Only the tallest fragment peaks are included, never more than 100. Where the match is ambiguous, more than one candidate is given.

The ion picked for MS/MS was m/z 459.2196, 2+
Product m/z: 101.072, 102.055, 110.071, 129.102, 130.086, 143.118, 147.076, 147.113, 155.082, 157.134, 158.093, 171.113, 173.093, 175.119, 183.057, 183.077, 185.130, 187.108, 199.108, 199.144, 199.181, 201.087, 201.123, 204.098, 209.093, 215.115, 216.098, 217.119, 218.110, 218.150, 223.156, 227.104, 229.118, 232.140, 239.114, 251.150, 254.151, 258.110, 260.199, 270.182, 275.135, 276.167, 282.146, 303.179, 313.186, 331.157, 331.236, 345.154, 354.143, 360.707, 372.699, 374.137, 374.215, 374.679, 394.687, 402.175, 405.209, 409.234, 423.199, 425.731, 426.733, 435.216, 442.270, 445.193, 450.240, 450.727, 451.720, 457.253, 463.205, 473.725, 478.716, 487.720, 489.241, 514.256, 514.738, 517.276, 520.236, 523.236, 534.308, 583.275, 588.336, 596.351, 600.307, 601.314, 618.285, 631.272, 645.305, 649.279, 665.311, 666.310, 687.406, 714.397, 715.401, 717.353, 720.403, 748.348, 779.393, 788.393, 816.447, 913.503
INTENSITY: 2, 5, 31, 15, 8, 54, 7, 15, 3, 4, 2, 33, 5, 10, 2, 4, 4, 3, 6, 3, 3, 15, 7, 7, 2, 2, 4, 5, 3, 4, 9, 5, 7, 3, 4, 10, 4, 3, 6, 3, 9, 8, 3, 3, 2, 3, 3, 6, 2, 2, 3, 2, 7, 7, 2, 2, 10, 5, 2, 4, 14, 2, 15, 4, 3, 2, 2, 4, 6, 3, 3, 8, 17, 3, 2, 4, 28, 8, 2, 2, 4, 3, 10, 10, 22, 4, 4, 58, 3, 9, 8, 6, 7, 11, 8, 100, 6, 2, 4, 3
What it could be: {"EAVEDAAGR": 0.90}
Calculated monoisotopic mass: 916.4250 Da | Backbone bonds with an ion: 8 of 8 | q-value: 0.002 | Neutral mass: 916.425 Da | Termini: one end was not made by the enzyme
Assignments: 618.285 -> y6, 489.241 -> y5, 201.087 -> b2, 717.353 -> y7, 175.119 -> y1, 374.215 -> y4, 173.093 -> a2, 102.055 -> a1, 183.077 -> b2-H2O, 232.140 -> y2, 303.179 -> y3, 282.146 -> b3-H2O, 215.115 -> y2-NH3, 158.093 -> y1-NH3, 788.393 -> y8

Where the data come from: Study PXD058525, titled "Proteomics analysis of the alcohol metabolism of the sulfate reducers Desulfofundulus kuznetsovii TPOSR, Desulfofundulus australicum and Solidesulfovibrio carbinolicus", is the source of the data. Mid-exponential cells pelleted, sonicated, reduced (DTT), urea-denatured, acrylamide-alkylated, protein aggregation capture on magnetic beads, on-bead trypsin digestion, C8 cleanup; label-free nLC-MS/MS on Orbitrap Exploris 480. Sample conditions: organism: Desulfofundulus kuznetsovii; strain: TPOSR; material: cells; genotype: wild type; treatment: electron donor: lactate (control); dose: 20 mM; time: mid-exponential phase; setting: 55 °C. Protease for the digest: trypsin. Fragmentation by HCD; spectra measured on Orbitrap Exploris 480.